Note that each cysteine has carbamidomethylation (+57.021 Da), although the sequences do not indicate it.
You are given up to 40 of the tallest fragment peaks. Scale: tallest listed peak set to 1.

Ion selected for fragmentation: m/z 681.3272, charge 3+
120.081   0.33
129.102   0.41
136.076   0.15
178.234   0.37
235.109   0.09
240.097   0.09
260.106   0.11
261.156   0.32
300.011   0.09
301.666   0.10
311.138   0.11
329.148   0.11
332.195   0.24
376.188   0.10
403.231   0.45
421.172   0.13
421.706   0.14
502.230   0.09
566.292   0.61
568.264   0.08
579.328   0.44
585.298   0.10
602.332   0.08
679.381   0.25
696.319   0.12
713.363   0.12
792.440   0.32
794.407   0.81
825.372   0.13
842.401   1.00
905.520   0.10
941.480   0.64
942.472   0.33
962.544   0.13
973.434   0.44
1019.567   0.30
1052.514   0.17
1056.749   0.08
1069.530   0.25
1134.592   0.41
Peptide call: KVDNQQEMQFDLYAANK, probability 99%
PTMs: none; Precursor mass error: +1.1 ppm; Share of listed intensity explained: 69%; Protein match: Mediator of DNA damage checkpoint protein 1 (LOC113503656, A0A7E5WL66); Location: 301-317; Protein's organism: Trichoplusia ni; Stretches of unproven order: K1-Q5, N16-K17
Identified fragments: 120.081 = Imm-F, 129.102 = y1-H2O, 136.076 = Imm-Y, 235.109 = int(YA), 260.106 = int(MQ), 261.156 = y2, 329.148 = int(VDN), 332.195 = y3, 376.188 = int(FDL), 403.231 = y4, 421.706 = b7^2, 566.292 = y5, 568.264 = b5-NH3, 585.298 = b5, 679.381 = y6, 696.319 = b6-NH3, 713.363 = b6, 794.407 = y7, 825.372 = b7-NH3, 842.401 = b7, 941.480 = y8, 973.434 = b8, 1052.514 = y9-NH3, 1069.530 = y9

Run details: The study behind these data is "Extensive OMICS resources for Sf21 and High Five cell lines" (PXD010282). Organisms in this study: Spodoptera frugiperda and Trichoplusia ni. Cleaved with trypsin. Fragment m/z values are singly charged equivalents where a charge could be assigned, and as recorded otherwise.